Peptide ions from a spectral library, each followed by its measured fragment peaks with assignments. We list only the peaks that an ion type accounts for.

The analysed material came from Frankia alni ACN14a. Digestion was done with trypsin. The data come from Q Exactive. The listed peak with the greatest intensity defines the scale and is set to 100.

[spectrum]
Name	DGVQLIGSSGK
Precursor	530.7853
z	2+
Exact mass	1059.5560
productMz 84.05 height 20 assignment Imm-Q-NH3
productMz 86.10 height 56 assignment Imm-L/I
productMz 101.07 height 36 assignment Imm-Q
productMz 129.10 height 35 assignment y1-H2O
productMz 147.11 height 16 assignment y1
productMz 173.06 height 32 assignment b2
productMz 204.13 height 17 assignment y2
productMz 244.13 height 28 assignment a3
productMz 272.12 height 46 assignment b3
productMz 291.17 height 26 assignment y3
productMz 378.20 height 19 assignment y4
productMz 386.22 height 35 assignment y8-H2O^2+
productMz 400.18 height 20 assignment b4
productMz 417.21 height 15 assignment y5-H2O
productMz 435.22 height 98 assignment y5
productMz 548.30 height 100 assignment y6
productMz 661.39 height 69 assignment y7
productMz 771.43 height 17 assignment y8-H2O
productMz 772.42 height 52 assignment y8-NH3
productMz 789.44 height 39 assignment y8
Probability: 0.99